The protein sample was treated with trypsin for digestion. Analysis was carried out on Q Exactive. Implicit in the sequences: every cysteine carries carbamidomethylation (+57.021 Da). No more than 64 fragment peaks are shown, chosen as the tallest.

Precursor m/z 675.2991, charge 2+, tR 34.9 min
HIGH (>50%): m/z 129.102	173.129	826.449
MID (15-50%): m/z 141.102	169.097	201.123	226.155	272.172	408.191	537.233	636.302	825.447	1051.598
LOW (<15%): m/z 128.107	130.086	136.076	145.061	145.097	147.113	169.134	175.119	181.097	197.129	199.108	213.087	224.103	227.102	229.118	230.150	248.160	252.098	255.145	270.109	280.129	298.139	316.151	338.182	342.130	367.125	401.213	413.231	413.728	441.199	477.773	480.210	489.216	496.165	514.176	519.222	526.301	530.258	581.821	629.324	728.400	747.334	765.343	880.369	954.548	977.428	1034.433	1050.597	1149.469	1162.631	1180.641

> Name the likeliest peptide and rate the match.
SLDGPDEVECTK
Reliability: 0.99

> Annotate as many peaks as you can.
y1: 147.113
y2: 248.160
y3: 408.191
y4: 537.233
y5: 636.302
y6: 765.343
y7: 880.369
y8: 977.428
y8^2+: 489.216
y10: 1149.469
b2: 201.123
b3: 316.151
y1-H2O: 129.102
y1-NH3: 130.086
y2-H2O: 230.150
y4-H2O: 519.222
y6-H2O: 747.334
y8-H2O^2+: 480.210
b3-H2O: 298.139
a2: 173.129
internal DGP: 270.109
internal PDE: 342.130
internal PDEV: 441.199